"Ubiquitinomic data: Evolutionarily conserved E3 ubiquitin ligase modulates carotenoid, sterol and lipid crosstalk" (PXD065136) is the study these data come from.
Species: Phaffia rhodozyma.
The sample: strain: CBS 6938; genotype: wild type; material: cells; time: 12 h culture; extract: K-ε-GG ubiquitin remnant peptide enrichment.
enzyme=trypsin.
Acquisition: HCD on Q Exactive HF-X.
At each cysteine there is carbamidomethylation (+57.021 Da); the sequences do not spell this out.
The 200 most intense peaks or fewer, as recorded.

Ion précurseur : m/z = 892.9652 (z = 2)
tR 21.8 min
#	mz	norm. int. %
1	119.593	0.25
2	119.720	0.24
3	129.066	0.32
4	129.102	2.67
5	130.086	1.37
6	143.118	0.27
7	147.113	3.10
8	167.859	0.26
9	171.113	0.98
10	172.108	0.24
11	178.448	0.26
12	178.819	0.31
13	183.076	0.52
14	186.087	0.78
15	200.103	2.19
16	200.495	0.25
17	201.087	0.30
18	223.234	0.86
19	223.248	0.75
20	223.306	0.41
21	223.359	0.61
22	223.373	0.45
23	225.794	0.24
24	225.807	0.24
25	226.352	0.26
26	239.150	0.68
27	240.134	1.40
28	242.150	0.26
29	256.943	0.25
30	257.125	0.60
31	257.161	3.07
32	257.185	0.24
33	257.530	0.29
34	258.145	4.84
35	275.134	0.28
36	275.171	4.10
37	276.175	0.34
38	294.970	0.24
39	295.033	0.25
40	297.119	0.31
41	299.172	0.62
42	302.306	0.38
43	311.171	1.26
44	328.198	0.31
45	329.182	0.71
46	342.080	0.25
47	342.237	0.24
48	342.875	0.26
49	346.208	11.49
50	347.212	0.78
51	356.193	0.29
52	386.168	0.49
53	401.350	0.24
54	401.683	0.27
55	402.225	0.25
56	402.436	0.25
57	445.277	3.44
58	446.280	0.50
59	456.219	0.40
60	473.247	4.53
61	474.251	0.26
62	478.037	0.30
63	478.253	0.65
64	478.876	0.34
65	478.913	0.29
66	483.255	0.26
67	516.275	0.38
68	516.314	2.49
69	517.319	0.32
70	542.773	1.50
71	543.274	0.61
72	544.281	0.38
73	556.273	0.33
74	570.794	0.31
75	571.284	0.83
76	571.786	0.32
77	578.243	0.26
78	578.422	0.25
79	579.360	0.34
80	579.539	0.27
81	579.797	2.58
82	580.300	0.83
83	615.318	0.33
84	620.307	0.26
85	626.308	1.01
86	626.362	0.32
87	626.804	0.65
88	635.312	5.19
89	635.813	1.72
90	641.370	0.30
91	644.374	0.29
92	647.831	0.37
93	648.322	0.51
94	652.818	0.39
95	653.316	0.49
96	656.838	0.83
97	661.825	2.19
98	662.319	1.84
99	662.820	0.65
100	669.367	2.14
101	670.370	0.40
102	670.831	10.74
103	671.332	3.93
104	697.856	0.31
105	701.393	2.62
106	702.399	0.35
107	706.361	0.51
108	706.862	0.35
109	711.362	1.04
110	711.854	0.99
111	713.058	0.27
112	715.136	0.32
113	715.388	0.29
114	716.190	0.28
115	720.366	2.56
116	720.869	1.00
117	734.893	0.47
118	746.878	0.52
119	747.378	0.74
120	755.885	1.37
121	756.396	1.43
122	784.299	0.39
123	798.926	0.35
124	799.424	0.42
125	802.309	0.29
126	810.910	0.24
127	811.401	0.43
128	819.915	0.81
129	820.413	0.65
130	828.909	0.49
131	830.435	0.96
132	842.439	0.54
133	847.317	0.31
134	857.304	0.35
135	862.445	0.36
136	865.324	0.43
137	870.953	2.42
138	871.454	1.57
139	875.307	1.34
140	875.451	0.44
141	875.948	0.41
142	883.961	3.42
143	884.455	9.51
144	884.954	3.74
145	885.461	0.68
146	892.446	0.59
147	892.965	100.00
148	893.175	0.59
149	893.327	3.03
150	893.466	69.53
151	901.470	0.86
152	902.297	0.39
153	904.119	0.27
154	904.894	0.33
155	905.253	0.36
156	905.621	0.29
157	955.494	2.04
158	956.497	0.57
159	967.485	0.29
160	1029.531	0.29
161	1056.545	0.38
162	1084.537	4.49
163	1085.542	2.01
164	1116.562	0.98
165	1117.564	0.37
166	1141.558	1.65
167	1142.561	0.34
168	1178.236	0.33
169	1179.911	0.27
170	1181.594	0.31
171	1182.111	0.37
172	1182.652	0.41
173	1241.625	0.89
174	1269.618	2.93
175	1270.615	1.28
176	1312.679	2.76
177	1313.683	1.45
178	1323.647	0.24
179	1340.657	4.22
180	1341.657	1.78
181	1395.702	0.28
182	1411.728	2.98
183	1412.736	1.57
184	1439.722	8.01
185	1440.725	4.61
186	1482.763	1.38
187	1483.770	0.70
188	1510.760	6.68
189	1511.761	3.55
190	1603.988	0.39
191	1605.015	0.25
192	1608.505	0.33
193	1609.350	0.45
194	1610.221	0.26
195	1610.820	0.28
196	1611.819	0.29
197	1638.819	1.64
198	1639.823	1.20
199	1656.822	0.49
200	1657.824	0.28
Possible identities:
#1 TSQRPVSQAEGQAVAQK [99%]
Modifications: none | Molecular formula: C73H125N25O27 | Calculated mass: 1783.9177 Da | Precursor mass error: -1.0 ppm | Share of listed intensity explained: 88% | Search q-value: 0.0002 | Source protein: Small gtpase-binding protein (A0A0F7SLW0) | Residues: 103-119 | Taxon: Phaffia rhodozyma | Precursor neutral mass: 1783.916 Da
Ion assignments: y1-H2O = 129.102, y1-NH3 = 130.086, AV-CO internal = 143.118, y1 = 147.113, AV internal = 171.113, QA-CO internal = 172.108, AE-H2O internal = 183.076, GQ internal = 186.087, QA internal = 200.103, AE internal = 201.087, AVA internal = 242.150, GQA internal = 257.125, y2-H2O = 257.161, y2-NH3 = 258.145, y2 = 275.171, y2 iso1 = 276.175, QAV internal = 299.172, y3-H2O = 328.198, y3-NH3 = 329.182, y3 = 346.208, y3 iso1 = 347.212, GQAV internal = 356.193, QAEG internal = 386.168, y4 = 445.277, y4 iso1 = 446.280, b4-NH3 = 456.219, b4 = 473.247, b4 iso1 = 474.251, b9(2+) = 478.253, PVSQA internal = 483.255, y5 = 516.314, y5 iso1 = 517.319, b10(2+) = 542.773, b10(2+) iso1 = 543.274, b11(2+) = 571.284, b11(2+) iso1 = 571.786, b12-H2O(2+) = 626.308, b12-H2O(2+) iso1 = 626.804, b12(2+) = 635.312, b12(2+) iso1 = 635.813, a6 = 641.370, y6 = 644.374, b13-H2O(2+) = 661.825, b13-NH3(2+) = 662.319, b13-NH3(2+) iso1 = 662.820, b6 = 669.367, b6 iso1 = 670.370, b13(2+) = 670.831, b13(2+) iso1 = 671.332, y7 = 701.393, y7 iso1 = 702.399, b14-H2O(2+) = 711.362, b14-NH3(2+) = 711.854, b14(2+) = 720.366, b14(2+) iso1 = 720.869, y14(2+) = 734.893, b15-H2O(2+) = 746.878, b15-H2O(2+) iso1 = 747.378, b15(2+) = 755.885, b7 = 756.396, y15(2+) = 798.926, y15(2+) iso1 = 799.424, b16-H2O(2+) = 810.910, b16-NH3(2+) = 811.401, b16(2+) = 819.915, b16(2+) iso1 = 820.413, y8 = 830.435, y16(2+) = 842.439, parent-H2O(2+) = 883.961, b8 = 884.455, b8 iso1 = 885.461, parent(2+) = 892.965, parent(2+) iso1 = 893.466, y9 = 901.470, b9 = 955.494, b9 iso1 = 956.497, y10 = 1029.531, a10 = 1056.545, b10 = 1084.537, b10 iso1 = 1085.542, y11 = 1116.562, y11 iso1 = 1117.564, b11 = 1141.558, b11 iso1 = 1142.561, a12 = 1241.625, b12 = 1269.618, b12 iso1 = 1270.615, y13 = 1312.679, y13 iso1 = 1313.683, b13 = 1340.657, b13 iso1 = 1341.657, a14 = 1411.728, a14 iso1 = 1412.736, b14 = 1439.722, b14 iso1 = 1440.725, a15 = 1482.763, a15 iso1 = 1483.770, b15 = 1510.760, b15 iso1 = 1511.761, a16 = 1610.820, a16 iso1 = 1611.819, b16 = 1638.819, b16 iso1 = 1639.823